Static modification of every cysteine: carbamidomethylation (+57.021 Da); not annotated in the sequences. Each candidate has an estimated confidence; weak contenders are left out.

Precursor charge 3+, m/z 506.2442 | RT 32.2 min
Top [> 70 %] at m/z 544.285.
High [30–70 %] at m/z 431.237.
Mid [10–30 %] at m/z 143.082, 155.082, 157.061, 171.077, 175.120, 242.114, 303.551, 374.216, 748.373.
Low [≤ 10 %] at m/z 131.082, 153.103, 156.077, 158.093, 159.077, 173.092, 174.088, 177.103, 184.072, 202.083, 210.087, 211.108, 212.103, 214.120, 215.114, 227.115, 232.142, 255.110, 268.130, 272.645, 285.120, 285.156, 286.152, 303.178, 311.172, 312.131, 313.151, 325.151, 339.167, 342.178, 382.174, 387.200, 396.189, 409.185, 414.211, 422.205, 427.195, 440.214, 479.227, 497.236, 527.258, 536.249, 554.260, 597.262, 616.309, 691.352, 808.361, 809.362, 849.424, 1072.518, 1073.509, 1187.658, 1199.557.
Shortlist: unknown
Observed mass: 1515.711 Da

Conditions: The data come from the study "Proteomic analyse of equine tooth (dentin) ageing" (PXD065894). The material is from Equus caballus. Recorded for this sample: material: dentin. The protease here was trypsin. MS used: Q Exactive HF.